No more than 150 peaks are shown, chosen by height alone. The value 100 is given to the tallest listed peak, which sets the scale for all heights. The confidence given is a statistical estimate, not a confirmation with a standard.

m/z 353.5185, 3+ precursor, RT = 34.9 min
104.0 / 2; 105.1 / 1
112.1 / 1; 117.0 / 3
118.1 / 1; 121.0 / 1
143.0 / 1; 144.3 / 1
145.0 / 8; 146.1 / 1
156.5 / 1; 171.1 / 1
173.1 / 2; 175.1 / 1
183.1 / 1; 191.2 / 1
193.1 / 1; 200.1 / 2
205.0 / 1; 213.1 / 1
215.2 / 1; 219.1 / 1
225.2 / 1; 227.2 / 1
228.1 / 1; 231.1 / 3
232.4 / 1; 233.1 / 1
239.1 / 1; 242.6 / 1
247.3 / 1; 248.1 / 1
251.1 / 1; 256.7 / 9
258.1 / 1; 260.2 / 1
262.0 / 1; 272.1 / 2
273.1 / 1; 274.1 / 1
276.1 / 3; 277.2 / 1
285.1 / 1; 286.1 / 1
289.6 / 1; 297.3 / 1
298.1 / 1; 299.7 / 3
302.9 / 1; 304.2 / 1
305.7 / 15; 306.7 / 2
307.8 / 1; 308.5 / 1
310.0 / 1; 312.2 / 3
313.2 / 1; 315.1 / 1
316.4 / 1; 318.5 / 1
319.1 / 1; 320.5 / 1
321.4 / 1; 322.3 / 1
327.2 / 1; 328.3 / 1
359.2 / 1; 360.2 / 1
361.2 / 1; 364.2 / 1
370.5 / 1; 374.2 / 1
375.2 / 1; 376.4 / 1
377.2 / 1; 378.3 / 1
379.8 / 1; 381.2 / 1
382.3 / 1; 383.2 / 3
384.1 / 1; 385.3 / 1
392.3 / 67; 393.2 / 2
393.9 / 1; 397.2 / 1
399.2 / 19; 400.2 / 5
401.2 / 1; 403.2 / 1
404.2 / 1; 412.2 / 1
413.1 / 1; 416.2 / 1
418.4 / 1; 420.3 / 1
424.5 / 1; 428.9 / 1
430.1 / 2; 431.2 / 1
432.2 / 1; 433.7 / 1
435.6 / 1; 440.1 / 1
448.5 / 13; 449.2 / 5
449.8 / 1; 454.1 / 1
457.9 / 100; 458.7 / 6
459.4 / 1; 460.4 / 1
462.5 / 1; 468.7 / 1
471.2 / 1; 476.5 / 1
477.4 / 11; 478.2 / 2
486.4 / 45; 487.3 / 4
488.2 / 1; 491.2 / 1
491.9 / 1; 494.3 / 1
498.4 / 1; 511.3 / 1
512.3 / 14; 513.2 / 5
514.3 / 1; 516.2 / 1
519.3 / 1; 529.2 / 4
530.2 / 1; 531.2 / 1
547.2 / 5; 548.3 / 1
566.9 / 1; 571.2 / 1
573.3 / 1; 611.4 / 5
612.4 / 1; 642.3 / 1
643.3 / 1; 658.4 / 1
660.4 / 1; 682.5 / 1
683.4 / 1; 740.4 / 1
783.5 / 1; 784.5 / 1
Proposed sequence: SGMTAVISHR - almost certain, 99%
Modifications: none
Molecular formula: C43H75N15O14S
Intensity explained: 77%
Cleavages seen: 7 of 9
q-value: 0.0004
Protein match: Enolase (eno, Q601S2)
Residues: 379-388
Taxon: Mesomycoplasma hyopneumoniae
Precursor neutral mass: 1057.534 Da
What each peak is: y2 +HR at 312.2, y3 +S at 399.2, y3^2 at 200.1, y4 +I at 512.3, y4^2 at 256.7, y5 +V at 611.4, y7^2 +TA at 392.3, y8^2 +M at 457.9, y8^3 at 305.7, y9^2 +G at 486.4, b2 +SG at 145.0, b3 +M at 276.1, b6 +TAV at 547.2, y7-18^2 at 383.2, y9-18^2 at 477.4, b6-18 at 529.2, a2 at 117.0, immonium M at 104.0, y3 13C at 400.2, y4 13C at 513.2, b6-18 13C at 530.2, b6 13C at 548.3, y5 13C at 612.4

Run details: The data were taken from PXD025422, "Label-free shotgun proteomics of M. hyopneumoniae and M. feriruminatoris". Species in the dataset: Mesomycoplasma hyopneumoniae 232 and Mycoplasma feriruminatoris. Sample details: strain: 232; material: cells; medium: Hayflick medium without glucose with 0.5% sodium pyruvate; time: 48 h growth. Proteolytic enzyme: trypsin. Spectra were recorded on LTQ Orbitrap Velos using CID fragmentation. Fragment masses are of low resolution, good to about 0.5 m/z.